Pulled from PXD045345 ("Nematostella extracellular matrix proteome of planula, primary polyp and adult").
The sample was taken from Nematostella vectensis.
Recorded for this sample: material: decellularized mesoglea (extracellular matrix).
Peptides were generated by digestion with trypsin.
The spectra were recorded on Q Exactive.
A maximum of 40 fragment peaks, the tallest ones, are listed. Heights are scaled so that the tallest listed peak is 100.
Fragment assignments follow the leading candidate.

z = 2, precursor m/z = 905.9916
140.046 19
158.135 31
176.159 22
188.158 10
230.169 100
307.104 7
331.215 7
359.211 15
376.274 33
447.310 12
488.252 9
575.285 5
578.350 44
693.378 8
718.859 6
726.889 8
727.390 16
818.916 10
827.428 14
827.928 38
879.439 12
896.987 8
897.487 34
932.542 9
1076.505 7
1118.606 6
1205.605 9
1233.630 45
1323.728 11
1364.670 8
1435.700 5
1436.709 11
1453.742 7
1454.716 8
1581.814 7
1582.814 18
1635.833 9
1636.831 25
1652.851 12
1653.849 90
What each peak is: 376.274 [y1+ +K[TMT6plex]], 447.310 [y2+ +A], 578.350 [y3+ +M], 693.378 [y4+ +D], 879.439 [y6+ +GE], 1323.728 [y8+ +SK[TMT6plex]], 726.889 [y9++ +E], 359.211 [b1+ +[TMT6plex]-E], 488.252 [b2+ +E], 575.285 [b3+ +S], 932.542 [b4+ +K[TMT6plex]], 1118.606 [b6+ +GE], 1233.630 [b7+ +D], 1364.670 [b8+ +M], 1435.700 [b9+ +A], 331.215 [a1+], 896.987 [precursor-H2O++], 230.169 [intact tag]
Possible identities: {"[TMT6plex]-EESK[TMT6plex]GEDMAK[TMT6plex]": 0.99}
Mods: a TMT 6/10/11-plex tag on the N-terminus, a TMT 6/10/11-plex tag on K4 and a TMT 6/10/11-plex tag on K10 | Elemental formula: C68[13C]12H134N15[15N]3O26S | Calculated mass: 1809.9751 Da | Precursor error: -3.6 ppm | Intensity explained: 46% | Bond coverage: 8 of 9 | Source protein: 14-3-3 domain-containing protein (NEMVEDRAFT_v1g104509, A7S4S2) | Residues: 70-79 | Protein's organism: Nematostella vectensis | Measured neutral mass: 1809.969 Da